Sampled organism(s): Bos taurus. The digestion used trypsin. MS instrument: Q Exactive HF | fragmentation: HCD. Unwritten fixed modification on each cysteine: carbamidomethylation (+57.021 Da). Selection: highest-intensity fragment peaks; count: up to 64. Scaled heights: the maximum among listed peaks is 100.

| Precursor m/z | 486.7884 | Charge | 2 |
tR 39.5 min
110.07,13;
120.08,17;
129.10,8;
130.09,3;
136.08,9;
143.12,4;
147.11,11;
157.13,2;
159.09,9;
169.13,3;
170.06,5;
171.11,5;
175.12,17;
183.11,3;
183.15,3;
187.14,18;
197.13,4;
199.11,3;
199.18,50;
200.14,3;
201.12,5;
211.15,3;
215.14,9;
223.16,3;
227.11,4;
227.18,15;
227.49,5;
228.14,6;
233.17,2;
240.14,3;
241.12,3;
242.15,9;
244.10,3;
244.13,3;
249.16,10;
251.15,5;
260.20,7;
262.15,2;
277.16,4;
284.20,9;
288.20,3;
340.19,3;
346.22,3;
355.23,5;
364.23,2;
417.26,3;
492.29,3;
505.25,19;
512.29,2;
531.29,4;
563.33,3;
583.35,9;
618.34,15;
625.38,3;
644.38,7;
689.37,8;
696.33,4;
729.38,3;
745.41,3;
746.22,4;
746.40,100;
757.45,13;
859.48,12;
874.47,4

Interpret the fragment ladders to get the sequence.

The neutral mass of the precursor (m/z 486.7884, 2+) is 971.562 Da.

Beginning at water plus a proton (19.018), read the y ions from the C-terminus:
y1 175.12: +156.10 = R
y2 288.20: +113.08 = L/I
y4 505.25: +217.05 = possibly C(+57.02) + G
y5 618.34: +113.09 = L/I
y6 689.37: +71.03 = A
y7 746.40: +57.03 = G
y8 859.48: +113.08 = L/I
What is left from the last y ion to MH+: 113.09 = L/I

b fragments, read from the N-terminus, starting with one proton (1.007):
b2 227.18: +226.17 = perhaps L/I + L/I
b3 284.20: +57.02 = G
b4 355.23: +71.03 = A

So far the sequence reads LLGAL(217.05 Da)LR, with masses in place of the unread parts. Each L may be isoleucine.

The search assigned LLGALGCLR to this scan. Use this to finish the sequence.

217.05 Da is GC[+57.0215], whose residues add up to 217.052.
Whole peptide: calculated 971.559 Da, measured 971.562.

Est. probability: 0.99
Annotated peaks: 143.12 = internal LG-CO; 171.11 = internal LG; 175.12 = y1+; 199.18 = a2+; 227.18 = b2+; 242.15 = internal LGA; 284.20 = b3+; 288.20 = y2+; 355.23 = b4+; 505.25 = y4+; 618.34 = y5+; 689.37 = y6+; 729.38 = y7-NH3+; 746.40 = y7+; 859.48 = y8+